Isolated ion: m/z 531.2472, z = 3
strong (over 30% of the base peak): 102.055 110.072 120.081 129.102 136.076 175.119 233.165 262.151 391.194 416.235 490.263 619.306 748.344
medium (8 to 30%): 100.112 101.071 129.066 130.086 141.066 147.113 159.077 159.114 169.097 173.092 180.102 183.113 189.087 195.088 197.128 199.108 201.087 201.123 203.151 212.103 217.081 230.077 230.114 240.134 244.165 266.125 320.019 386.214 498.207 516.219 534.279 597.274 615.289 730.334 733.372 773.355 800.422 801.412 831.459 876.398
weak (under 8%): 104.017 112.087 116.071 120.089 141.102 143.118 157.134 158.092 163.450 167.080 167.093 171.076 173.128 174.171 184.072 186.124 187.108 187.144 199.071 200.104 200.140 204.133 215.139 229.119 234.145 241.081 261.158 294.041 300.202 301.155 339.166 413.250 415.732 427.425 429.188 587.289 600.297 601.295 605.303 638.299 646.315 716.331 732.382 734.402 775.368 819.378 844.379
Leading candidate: GHAYSVTGAEEVESR
Posterior probability: 90%
Calculated monoisotopic mass: 1590.7274 Da
Mass error: -4.8 ppm
Matched intensity: 39%
Cleavages seen: 13 of 14
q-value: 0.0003
Order not shown by the fragments: G1-H2
Ion assignments:
imm E	102.06
imm H	110.07
imm R-17	112.09
imm Y	136.08
y1-17	158.09
a2	167.09
y1	175.12
b2	195.09
int(TGA-18)	212.10
int(TGA)	230.11
y2	262.15
b3	266.13
y3	391.19
b4	429.19
y4	490.26
b5-18	498.21
b5	516.22
b6-18	597.27
y5-18	601.30
b6	615.29
y5	619.31
b7	716.33
y6-18	730.33
y6	748.34
b8	773.36
y7	819.38
y8	876.40

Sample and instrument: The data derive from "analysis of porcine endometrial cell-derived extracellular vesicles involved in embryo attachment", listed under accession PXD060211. Organism(s): Sus scrofa domesticus. Sample conditions: strain: primary endometrial cells; material: extracellular vesicles from cell culture medium; medium: DMEM without fetal bovine serum. Proteins were proteolysed with trypsin. Acquired on Q Exactive.